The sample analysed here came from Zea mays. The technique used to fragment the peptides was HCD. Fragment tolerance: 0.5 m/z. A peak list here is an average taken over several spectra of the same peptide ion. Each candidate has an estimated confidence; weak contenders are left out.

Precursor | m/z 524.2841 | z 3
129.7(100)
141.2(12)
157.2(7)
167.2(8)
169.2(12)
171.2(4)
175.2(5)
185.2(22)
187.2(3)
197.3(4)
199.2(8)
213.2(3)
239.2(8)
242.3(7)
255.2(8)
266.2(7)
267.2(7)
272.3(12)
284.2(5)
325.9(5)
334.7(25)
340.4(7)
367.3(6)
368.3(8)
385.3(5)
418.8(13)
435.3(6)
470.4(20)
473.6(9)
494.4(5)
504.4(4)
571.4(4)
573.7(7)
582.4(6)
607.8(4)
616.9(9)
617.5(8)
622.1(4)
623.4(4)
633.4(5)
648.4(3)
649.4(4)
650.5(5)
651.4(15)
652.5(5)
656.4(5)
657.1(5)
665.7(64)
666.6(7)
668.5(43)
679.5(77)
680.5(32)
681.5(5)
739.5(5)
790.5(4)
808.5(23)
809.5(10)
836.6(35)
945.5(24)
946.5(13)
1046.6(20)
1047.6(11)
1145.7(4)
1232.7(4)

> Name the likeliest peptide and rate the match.
  IKPSVTHEPFYPR: 99%

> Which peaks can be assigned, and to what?
y(1)-18 = 157.2; y(1) = 175.2; b(2) = 242.3; y(2) = 272.3; y(5)^2+ = 340.4; y(3) = 435.3; y(7)^2+ = 473.6; y(4) = 582.4; y(10)^2+ = 616.9; b(11)^2+ = 650.5; y(11)-18^2+ = 656.4; y(11)^2+ = 665.7; y(5) = 679.5; y(5) M+1 = 680.5; y(6)-18 = 790.5; y(6) = 808.5; y(6) M+1 = 809.5; y(7) = 945.5; y(7) M+1 = 946.5; y(8) = 1046.6; y(8) M+1 = 1047.6; y(9) = 1145.7; y(10) = 1232.7